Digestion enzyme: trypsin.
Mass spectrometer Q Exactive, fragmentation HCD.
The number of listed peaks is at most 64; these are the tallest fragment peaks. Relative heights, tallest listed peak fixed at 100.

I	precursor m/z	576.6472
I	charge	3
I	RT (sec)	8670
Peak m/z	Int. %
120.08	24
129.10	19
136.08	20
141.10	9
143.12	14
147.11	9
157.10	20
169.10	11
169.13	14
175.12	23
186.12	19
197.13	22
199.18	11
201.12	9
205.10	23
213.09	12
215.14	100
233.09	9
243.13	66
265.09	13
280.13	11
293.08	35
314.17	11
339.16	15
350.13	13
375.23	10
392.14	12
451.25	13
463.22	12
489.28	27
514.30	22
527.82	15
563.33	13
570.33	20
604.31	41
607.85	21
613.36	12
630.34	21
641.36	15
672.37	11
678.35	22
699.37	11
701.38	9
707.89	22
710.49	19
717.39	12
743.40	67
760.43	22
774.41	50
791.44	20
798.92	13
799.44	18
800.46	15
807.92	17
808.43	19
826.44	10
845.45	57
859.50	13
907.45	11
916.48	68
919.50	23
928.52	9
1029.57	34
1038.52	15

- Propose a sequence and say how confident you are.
  LEAAEK(cam)LAAGLDNVTR (prob. 85%)

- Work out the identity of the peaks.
  175.12  y1+
201.12  internal VT
215.14  a2+
243.13  b2+
314.17  b3+
375.23  y3+
489.28  y4+
604.31  y5+
607.85  y11++
672.37  y12++
699.37  b6+
707.89  y13++
717.39  y6+
743.40  y14++
774.41  y7+
798.92  y15-H2O++
807.92  y15++
808.43  y15++ isotope
845.45  y8+
916.48  y9+
1029.57  y10+

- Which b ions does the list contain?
  b2, b3 and b6.

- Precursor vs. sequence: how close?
  The theoretical m/z is 576.6477, which gives an error of -0.9 ppm.